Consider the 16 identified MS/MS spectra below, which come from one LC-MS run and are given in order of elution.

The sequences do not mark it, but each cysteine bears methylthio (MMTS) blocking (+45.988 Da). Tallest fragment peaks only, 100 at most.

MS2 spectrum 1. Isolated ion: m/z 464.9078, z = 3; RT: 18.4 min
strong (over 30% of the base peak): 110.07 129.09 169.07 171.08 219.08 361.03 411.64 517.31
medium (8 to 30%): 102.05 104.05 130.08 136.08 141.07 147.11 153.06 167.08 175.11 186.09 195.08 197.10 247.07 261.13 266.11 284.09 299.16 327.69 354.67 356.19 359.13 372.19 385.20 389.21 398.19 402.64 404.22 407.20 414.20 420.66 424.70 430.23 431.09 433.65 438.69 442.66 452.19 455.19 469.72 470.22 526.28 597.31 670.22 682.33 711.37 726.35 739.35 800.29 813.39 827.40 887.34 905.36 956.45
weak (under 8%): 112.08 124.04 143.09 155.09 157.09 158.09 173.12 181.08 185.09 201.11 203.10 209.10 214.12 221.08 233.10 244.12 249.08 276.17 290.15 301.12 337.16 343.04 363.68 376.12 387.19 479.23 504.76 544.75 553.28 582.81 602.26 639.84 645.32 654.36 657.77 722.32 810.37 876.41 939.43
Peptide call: NNRPAEGHLQTR
Certainty: 0.99
Peak assignments:
immonium E 102.05
immonium H 110.07
y(1)-NH3 158.09
y(2) 276.17
y(5) 2+ 327.69
y(6) 2+ 356.19
b(3) 385.20
y(3) 404.22
y(9) 2+ 504.76
y(4) 517.31
b(5) 553.28
y(10) 2+ 582.81
y(11) 2+ 639.84
b(6) 682.33
b(7)-NH3 722.32
b(7) 739.35
b(8) 876.41

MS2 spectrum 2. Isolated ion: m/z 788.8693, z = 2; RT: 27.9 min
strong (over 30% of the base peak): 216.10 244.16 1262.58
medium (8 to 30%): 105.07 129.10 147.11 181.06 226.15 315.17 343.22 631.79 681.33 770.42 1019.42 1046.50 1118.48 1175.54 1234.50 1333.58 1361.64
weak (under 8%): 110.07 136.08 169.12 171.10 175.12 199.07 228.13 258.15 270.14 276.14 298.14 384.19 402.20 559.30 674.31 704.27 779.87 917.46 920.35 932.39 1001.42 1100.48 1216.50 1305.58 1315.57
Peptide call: SQVSEEDKDTDVPK
Certainty: 0.99
Peak assignments:
y(1)-H2O 129.10
y(1) 147.11
b(2)-NH3 199.07
b(2) 216.10
QV internal 228.13
y(2) 244.16
b(3)-NH3 298.14
b(3) 315.17
b(4)-H2O 384.19
b(4) 402.20
y(11) 2+ 631.79
y(12) 2+ 681.33
p-H2O 2+ 779.87
y(8) 917.46
y(9) 1046.50
y(10) 1175.54
b(11)-H2O 1216.50
b(11) 1234.50
y(11) 1262.58
a(12) 1305.58
b(12)-H2O 1315.57
b(12) 1333.58
y(12) 1361.64

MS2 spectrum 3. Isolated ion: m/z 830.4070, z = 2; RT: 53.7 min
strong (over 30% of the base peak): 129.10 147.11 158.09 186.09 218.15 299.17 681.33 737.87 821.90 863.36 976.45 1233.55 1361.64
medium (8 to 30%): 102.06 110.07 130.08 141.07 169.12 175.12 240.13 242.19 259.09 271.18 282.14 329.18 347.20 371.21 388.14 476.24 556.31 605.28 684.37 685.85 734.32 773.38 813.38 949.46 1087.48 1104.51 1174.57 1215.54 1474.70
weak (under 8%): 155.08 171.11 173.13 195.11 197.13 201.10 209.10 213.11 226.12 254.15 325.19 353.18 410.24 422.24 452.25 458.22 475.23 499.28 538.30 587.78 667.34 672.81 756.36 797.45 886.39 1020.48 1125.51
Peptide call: NALKEQLEEEEEAK
Certainty: 0.99
Peak assignments:
immonium E 102.06
y(1)-H2O 129.10
y(1) 147.11
a(2) 158.09
b(2) 186.09
y(2) 218.15
LK internal 242.19
EE internal 259.09
a(3) 271.18
b(3)-NH3 282.14
b(3) 299.17
EEE internal 388.14
b(4)-NH3 410.24
y(4)-H2O 458.22
y(4) 476.24
b(5)-H2O 538.30
b(5) 556.31
y(5) 605.28
b(6)-NH3 667.34
y(11)-NH3 2+ 672.81
y(11) 2+ 681.33
b(6) 684.37
y(6) 734.32
y(12) 2+ 737.87
y(13) 2+ 773.38
b(7) 797.45
p-NH3 2+ 821.90
y(7) 863.36
y(8) 976.45
y(9)-NH3 1087.48
y(9) 1104.51
y(10)-H2O 1215.54
y(10) 1233.55
y(11) 1361.64

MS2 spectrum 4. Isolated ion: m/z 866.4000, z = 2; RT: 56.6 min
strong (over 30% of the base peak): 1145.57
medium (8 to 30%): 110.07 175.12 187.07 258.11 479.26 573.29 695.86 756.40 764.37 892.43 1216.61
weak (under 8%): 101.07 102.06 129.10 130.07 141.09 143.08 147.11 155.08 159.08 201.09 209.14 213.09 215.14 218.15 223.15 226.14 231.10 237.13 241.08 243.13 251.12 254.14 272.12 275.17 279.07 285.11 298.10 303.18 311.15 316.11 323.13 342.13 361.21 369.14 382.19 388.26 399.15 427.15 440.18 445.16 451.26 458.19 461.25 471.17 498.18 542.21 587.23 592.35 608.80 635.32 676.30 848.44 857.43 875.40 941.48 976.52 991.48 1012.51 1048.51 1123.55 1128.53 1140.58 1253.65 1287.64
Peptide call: EEGEAAPGVQGGAFEGAR
Certainty: 0.99
Peak assignments:
immonium Q 101.07
a(1) 102.06
AA internal 143.08
PG internal 155.08
EG-CO internal 159.08
y(1) 175.12
EG internal 187.07
a(2) 231.10
b(2)-H2O 241.08
GEA internal 258.11
EAA internal 272.12
b(3)-H2O 298.10
y(3) 303.18
b(3) 316.11
b(4)-H2O 427.15
b(4) 445.16
b(5)-H2O 498.18
y(12) 2+ 573.29
b(6) 587.23
y(13) 2+ 608.80
y(14)-H2O 2+ 635.32
y(8) 764.37
y(9)-NH3 875.40
y(9) 892.43
y(10) 991.48
y(11) 1048.51
y(12)-NH3 1128.53
y(12) 1145.57
y(13) 1216.61
y(14) 1287.64

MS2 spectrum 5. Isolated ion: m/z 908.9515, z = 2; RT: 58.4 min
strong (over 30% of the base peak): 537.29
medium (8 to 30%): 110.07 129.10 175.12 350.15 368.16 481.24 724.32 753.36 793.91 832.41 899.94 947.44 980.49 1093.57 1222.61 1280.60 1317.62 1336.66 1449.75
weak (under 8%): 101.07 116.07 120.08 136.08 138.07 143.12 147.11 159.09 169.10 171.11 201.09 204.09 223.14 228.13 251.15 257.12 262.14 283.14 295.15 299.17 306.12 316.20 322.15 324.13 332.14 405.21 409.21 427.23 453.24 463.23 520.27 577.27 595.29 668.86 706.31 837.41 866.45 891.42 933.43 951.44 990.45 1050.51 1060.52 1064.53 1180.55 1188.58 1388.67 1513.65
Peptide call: ETHLNELNITDPQHR
Certainty: 0.99
Peak assignments:
immonium Q 101.07
immonium H 110.07
y(1) 175.12
LN internal 228.13
HL internal 251.15
y(2)-NH3 295.15
b(3)-H2O 350.15
b(3) 368.16
a(4) 453.24
b(4)-H2O 463.23
b(4) 481.24
y(4)-NH3 520.27
y(4) 537.29
b(5)-H2O 577.27
b(5) 595.29
b(6)-H2O 706.31
b(6) 724.32
y(6) 753.36
y(13) 2+ 793.91
b(7) 837.41
y(7) 866.45
p-H2O 2+ 899.94
b(8)-H2O 933.43
b(8) 951.44
y(8) 980.49
b(9) 1064.53
y(9) 1093.57
y(10) 1222.61
b(11) 1280.60
y(11) 1336.66
y(12) 1449.75

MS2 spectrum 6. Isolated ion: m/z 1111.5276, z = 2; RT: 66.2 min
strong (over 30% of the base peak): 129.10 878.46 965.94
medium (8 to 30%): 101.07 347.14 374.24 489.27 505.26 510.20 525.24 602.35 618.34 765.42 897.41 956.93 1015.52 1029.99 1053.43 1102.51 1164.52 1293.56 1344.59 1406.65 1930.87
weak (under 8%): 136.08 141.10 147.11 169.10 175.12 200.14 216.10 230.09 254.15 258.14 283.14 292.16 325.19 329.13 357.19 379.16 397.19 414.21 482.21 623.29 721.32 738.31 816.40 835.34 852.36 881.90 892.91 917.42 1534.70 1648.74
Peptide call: YKPANNQIECHPYLTQEK
Certainty: 0.99
Peak assignments:
immonium Q 101.07
y(1)-H2O 129.10
immonium Y 136.08
PA-CO internal 141.10
y(1) 147.11
PA internal 169.10
PAN internal 283.14
PANN internal 397.19
y(4) 505.26
PANNQ internal 525.24
y(5) 618.34
b(12) 2+ 721.32
b(7) 816.40
y(7) 878.46
y(14) 2+ 881.90
y(15) 2+ 917.42
y(16)-H2O 2+ 956.93
y(16) 2+ 965.94
y(8) 1015.52
y(17) 2+ 1029.99
p-H2O 2+ 1102.51
y(9) 1164.52
y(10) 1293.56
b(11) 1344.59
y(11) 1406.65
y(12) 1534.70
y(13) 1648.74
y(16) 1930.87

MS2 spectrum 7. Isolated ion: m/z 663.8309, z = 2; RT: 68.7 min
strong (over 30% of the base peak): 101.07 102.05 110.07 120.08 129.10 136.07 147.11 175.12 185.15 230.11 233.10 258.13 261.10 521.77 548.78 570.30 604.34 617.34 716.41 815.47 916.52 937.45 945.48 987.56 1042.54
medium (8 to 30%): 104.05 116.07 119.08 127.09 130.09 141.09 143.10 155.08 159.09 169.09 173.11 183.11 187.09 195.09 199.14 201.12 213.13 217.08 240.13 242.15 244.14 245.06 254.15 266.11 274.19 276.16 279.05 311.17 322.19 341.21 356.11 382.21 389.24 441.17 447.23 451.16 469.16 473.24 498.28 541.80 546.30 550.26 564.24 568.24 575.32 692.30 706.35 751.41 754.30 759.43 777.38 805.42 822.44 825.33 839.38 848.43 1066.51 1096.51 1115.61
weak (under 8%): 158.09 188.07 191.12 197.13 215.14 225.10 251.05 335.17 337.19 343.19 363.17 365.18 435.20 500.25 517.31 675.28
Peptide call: DESHVADALLEK
Certainty: 0.90
Peak assignments:
immonium E 102.05
immonium H 110.07
y(1)-NH3 130.09
y(1) 147.11
y(2) 276.16
y(3) 389.24
a(4) 441.17
b(4)-H2O 451.16
b(4) 469.16
y(9) 2+ 498.28
y(10) 2+ 541.80
b(5) 568.24
b(7) 754.30
y(7) 759.43
b(8) 825.33

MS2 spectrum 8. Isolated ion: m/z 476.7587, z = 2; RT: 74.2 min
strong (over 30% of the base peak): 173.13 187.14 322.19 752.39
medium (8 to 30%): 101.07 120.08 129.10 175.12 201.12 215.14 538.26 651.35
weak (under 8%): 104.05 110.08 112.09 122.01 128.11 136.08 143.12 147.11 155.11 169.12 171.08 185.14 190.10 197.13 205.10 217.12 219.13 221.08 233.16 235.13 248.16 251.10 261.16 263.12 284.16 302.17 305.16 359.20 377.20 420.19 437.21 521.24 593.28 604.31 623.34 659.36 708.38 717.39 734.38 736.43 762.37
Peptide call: TVTLTDFR
Certainty: 0.99
Peak assignments:
immonium F 120.08
a(2) 173.13
y(1) 175.12
b(2) 201.12
b(3)-H2O 284.16
b(3) 302.17
y(2)-NH3 305.16
y(2) 322.19
y(3)-NH3 420.19
y(3) 437.21
y(4)-NH3 521.24
y(4) 538.26
y(5) 651.35
y(6)-H2O 734.38
y(6) 752.39

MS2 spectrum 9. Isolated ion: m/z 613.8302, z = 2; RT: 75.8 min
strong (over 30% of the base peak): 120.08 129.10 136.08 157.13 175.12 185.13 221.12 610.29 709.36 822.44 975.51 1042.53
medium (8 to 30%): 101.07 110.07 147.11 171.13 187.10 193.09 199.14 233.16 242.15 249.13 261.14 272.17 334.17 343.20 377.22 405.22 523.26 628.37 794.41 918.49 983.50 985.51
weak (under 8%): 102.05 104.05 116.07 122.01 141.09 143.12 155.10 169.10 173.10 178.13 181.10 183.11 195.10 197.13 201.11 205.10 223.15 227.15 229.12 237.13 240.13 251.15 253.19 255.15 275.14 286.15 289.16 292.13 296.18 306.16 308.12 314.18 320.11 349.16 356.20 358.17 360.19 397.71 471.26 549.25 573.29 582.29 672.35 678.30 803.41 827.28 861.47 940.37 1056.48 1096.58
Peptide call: AIGYLVSGYQR
Certainty: 0.99
Peak assignments:
immonium Q 101.07
immonium Y 136.08
a(2) 157.13
y(1) 175.12
b(3) 242.15
y(2)-NH3 286.15
YQ internal 292.13
SGY internal 308.12
IGY internal 334.17
a(4) 377.22
b(4) 405.22
y(4) 523.26
y(5) 610.29
y(6) 709.36
y(7) 822.44
y(8) 985.51
y(9) 1042.53

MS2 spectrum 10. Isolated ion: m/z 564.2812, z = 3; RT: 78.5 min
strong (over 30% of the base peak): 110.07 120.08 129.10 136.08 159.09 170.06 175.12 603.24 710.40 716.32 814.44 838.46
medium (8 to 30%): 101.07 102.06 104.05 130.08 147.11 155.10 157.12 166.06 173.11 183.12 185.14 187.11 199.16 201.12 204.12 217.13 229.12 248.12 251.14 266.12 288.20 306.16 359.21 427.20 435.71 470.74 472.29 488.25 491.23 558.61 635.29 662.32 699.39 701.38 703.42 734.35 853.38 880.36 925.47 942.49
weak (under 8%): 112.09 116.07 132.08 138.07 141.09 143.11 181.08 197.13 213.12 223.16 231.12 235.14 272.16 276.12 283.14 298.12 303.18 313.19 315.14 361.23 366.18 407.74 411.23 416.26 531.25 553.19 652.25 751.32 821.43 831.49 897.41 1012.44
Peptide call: RDSEDIHQFFLQR
Certainty: 0.99
Peak assignments:
immonium Q 101.07
immonium H 110.07
immonium R-NH3 112.09
immonium F 120.08
y(1) 175.12
y(2) 303.18
DIH internal 366.18
y(3) 416.26
b(7) 2+ 427.20
b(8) 2+ 491.23
p-NH3 3+ 558.61
b(5) 603.24
y(5) 710.40
b(6) 716.32
y(6)-NH3 821.43
y(6) 838.46
b(7) 853.38

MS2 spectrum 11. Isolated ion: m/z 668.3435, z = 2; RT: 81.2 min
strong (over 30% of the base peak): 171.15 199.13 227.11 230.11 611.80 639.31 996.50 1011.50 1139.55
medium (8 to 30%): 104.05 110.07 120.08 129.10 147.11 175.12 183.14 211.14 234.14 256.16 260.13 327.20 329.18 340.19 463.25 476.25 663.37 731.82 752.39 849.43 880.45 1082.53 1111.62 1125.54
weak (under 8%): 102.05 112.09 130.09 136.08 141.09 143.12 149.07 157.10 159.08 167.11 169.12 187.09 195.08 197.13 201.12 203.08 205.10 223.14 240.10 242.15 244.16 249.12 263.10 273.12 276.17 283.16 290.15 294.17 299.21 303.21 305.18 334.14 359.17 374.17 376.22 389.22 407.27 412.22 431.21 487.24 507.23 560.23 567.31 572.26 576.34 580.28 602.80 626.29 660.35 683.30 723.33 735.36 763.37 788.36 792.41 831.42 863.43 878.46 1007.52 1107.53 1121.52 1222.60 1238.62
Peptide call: LPEFGESISAASK
Certainty: 0.99
Peak assignments:
immonium E 102.05
immonium F 120.08
y(1)-NH3 130.09
y(1) 147.11
b(2) 211.14
SAA internal 230.11
y(2) 234.14
y(3) 305.18
EFG internal 334.14
b(3) 340.19
PEF internal 374.17
y(4) 376.22
y(5) 463.25
y(6) 576.34
y(12)-H2O 2+ 602.80
y(12) 2+ 611.80
y(7) 663.37
y(8) 792.41
y(9)-H2O 831.42
y(9) 849.43
y(10) 996.50
y(11)-H2O 1107.53
y(11) 1125.54
y(12) 1222.60

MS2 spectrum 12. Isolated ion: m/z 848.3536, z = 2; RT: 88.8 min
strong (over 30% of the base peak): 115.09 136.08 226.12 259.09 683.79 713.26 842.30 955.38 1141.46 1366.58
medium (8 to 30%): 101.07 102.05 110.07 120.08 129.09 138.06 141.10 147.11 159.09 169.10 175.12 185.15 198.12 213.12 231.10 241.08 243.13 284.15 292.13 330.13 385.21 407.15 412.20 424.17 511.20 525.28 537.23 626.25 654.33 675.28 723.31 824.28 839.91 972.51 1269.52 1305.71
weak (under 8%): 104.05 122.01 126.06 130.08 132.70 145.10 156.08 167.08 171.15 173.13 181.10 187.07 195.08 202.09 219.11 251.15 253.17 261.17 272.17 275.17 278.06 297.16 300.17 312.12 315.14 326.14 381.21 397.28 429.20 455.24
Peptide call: EEAPQWLESDSCQK
Certainty: 0.99
Peak assignments:
immonium Q 101.07
AP-CO internal 141.10
y(1) 147.11
AP internal 169.10
PQ-CO internal 198.12
PQ internal 226.12
a(2) 231.10
b(2)-H2O 241.08
LE internal 243.13
b(2) 259.09
WL-CO internal 272.17
y(2) 275.17
CQ internal 278.06
APQ internal 297.16
WL internal 300.17
b(3)-H2O 312.12
QW internal 315.14
b(3) 330.13
y(3)-NH3 407.15
PQW internal 412.20
y(3) 424.17
y(4) 511.20
PQWL internal 525.28
b(5)-H2O 537.23
PQWLE internal 654.33
y(11)-NH3 2+ 675.28
y(11) 2+ 683.79
y(6) 713.26
b(6)-H2O 723.31
y(7)-H2O 824.28
y(7) 842.30
y(8) 955.38
y(9) 1141.46
y(10) 1269.52
y(11) 1366.58

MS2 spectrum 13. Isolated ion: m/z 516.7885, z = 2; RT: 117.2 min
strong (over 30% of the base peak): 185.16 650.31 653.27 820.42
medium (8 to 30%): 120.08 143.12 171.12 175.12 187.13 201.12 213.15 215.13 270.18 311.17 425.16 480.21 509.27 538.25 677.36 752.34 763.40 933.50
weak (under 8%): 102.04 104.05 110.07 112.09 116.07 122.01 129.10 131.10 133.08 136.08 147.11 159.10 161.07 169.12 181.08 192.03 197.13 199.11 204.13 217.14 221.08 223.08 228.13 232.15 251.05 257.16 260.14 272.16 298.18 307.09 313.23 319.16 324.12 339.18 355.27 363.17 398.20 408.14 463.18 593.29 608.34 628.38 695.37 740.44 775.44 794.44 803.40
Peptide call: VLGLGLGCVR
Certainty: 0.99
Peak assignments:
immonium R-NH3 112.09
y(1) 175.12
a(2) 185.16
GLG internal 228.13
y(2)-NH3 257.16
b(3) 270.18
y(4) 480.21
y(5) 593.29
y(6) 650.31
y(7) 763.40
y(8)-NH3 803.40
y(8) 820.42
y(9) 933.50

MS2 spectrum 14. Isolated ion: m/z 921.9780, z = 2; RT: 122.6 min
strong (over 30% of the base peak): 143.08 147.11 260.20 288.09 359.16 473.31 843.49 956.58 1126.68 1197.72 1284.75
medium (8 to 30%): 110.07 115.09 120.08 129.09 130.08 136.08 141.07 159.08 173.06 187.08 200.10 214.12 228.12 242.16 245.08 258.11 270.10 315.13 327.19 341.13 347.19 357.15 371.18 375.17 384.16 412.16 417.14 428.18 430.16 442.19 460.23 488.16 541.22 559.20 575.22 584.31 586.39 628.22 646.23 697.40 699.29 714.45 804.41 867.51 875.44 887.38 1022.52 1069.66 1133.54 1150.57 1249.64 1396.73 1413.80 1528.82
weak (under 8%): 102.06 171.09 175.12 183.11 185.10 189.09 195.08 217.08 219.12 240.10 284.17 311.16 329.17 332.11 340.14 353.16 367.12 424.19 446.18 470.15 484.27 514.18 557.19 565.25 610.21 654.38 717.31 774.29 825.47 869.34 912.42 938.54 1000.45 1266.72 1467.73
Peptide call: AAGDDESAGLIEQINVLK
Certainty: 0.99
Peak assignments:
immonium E 102.06
a(2) 115.09
b(2) 143.08
y(1) 147.11
b(3) 200.10
DE internal 245.08
y(2) 260.20
b(4) 315.13
DES internal 332.11
b(5) 430.16
y(4) 473.31
LIEQ internal 484.27
b(6) 559.20
y(5) 586.39
b(7)-H2O 628.22
b(7) 646.23
y(6) 714.45
b(9) 774.29
y(7) 843.49
b(10) 887.38
y(8) 956.58
b(11) 1000.45
y(9) 1069.66
y(10) 1126.68
y(11) 1197.72
y(12) 1284.75
y(13) 1413.80
y(14) 1528.82
Probable co-eluting peptide: STGEAFVQFASQEIAEK, charge 2, m/z 921.45; its peaks: b(2) 189.09, b(5) 446.18, y(7) 804.41, y(8) 875.44, y(9) 1022.52, y(10) 1150.57, y(11) 1249.64

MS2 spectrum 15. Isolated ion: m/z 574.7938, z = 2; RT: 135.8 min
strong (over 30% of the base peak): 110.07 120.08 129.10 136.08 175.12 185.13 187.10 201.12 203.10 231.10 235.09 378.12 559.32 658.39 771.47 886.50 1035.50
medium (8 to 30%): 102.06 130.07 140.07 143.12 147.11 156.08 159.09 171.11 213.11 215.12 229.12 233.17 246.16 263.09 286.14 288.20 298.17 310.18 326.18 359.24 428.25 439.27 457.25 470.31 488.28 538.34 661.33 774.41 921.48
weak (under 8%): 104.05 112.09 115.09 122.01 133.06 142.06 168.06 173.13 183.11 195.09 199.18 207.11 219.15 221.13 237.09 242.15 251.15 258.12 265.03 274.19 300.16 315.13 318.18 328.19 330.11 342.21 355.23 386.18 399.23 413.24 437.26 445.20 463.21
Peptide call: ICDIVAELAR
Certainty: 0.99
Peak assignments:
immonium E 102.06
immonium R-NH3 112.09
y(1) 175.12
a(2) 235.09
y(2) 246.16
b(2) 263.09
VAE internal 300.16
DIV internal 328.19
y(3)-NH3 342.21
y(3) 359.24
b(3) 378.12
IVAE internal 413.24
y(4) 488.28
y(5) 559.32
y(6) 658.39
y(7) 771.47
y(8) 886.50
y(9) 1035.50

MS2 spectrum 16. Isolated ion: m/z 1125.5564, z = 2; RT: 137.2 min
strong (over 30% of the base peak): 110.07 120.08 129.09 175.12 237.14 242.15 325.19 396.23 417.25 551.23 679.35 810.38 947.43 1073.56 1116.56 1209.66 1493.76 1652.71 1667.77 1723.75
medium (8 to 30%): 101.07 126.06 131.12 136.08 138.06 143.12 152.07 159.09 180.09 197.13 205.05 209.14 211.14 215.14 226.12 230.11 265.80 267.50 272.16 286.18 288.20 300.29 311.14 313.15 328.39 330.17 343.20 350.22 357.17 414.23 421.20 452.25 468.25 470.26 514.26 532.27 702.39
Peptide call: LQTALASSQQFQHMFDELR
Certainty: 0.99
Peak assignments:
immonium Q 101.07
immonium H 110.07
immonium F 120.08
y(1) 175.12
QT internal 230.11
b(2) 242.15
LAS internal 272.16
TAL internal 286.18
y(2) 288.20
b(3)-H2O 325.19
b(3) 343.20
b(4)-H2O 396.23
b(4) 414.23
y(3) 417.25
y(4)-H2O 514.26
y(4) 532.27
y(5) 679.35
y(6) 810.38
y(7) 947.43
p-H2O 2+ 1116.56

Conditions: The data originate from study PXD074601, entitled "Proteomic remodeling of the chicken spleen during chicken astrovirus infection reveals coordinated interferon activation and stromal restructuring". Biological source: Gallus gallus. The digesting enzyme was trypsin. Mass spectrometer: Q Exactive.